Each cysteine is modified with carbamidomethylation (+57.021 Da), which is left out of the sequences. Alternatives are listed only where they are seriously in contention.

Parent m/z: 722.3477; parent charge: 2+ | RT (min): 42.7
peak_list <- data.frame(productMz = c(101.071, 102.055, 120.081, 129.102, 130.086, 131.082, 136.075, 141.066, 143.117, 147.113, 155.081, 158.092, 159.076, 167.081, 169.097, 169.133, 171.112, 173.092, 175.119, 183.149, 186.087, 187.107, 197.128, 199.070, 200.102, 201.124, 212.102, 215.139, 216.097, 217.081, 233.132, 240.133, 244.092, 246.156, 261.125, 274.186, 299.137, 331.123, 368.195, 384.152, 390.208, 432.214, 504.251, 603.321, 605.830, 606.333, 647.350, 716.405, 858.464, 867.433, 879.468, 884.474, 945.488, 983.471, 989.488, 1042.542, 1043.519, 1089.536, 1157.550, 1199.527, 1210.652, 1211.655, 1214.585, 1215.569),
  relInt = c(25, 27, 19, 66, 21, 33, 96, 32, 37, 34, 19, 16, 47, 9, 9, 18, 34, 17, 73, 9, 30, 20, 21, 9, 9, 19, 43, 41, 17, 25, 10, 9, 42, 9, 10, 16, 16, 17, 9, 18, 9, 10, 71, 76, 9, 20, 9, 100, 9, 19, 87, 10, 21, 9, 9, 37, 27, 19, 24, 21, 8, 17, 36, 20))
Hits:
1. ASAGDYYLVNTNR [99%]
Backbone bonds with an ion: 9 of 12 | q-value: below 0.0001 | Source protein: Uncharacterized protein (PANT1444_LOCUS7920, A0A7S0HF62) | Location: 76-88 | Taxon: Phaeocystis antarctica
Matched peaks: 131.082 a2; 136.075 immonium Y; 141.066 b2-18; 158.092 y1-17; 159.076 b2; 175.119 y1; 212.102 b3-18; 216.097 internal NT; 244.092 internal AGD; 331.123 internal SAGD; 384.152 b5-18; 390.208 y3; 504.251 y4; 603.321 y5; 716.405 y6; 879.468 y7; 1157.550 y9; 1214.585 y10

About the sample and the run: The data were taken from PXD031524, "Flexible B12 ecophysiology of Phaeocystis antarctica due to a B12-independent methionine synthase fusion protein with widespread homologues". Material from Phaeocystis antarctica was analysed. The proteins underwent trypsin digestion. What were the spectra measured on? Q Exactive.